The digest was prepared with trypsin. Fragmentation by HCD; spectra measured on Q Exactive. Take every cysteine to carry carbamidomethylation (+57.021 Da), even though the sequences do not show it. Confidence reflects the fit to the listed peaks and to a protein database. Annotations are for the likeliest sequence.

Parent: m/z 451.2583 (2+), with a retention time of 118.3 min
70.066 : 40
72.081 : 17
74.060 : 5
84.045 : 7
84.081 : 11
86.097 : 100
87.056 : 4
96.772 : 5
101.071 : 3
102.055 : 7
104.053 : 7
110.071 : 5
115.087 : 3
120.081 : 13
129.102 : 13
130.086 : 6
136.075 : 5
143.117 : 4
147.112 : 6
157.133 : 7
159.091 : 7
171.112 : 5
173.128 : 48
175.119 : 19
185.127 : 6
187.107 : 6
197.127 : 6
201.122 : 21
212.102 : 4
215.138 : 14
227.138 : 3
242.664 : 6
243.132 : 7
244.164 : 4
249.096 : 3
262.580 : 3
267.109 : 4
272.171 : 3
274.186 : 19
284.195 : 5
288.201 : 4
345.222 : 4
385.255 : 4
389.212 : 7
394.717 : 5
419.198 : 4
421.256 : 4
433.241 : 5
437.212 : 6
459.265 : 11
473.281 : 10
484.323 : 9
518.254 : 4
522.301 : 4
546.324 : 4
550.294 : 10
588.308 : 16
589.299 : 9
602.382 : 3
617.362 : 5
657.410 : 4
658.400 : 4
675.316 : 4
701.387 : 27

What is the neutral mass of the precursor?
Applying (m/z − 1.00728) × 2 yields 900.502 Da.

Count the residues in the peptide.
A total of 8 residues.

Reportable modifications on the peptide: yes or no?
None.

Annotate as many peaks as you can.
175.12 is y1 +R; 288.20 is y2 +L; 345.22 is y3 +G; 459.27 is y4 +N; 588.31 is y5 +E; 701.39 is y6 +L; 201.12 is b2 +SL; 173.13 is a2; 84.05 is imm E-H2O; 86.10 is imm L/I; 87.06 is imm N; 102.06 is imm E

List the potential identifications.
SLLENGLR (99%)

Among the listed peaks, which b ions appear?
b2.

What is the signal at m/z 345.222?
Ion y3 is the peak at m/z 345.222: the last 3 residues (GLR), charge 1+.

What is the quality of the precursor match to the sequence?
Theoretical m/z = 451.2587, thus error = -0.9 ppm.

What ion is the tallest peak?
The peak at m/z 86.097 is the ion imm L/I, which here means the immonium ion of leucine or isoleucine.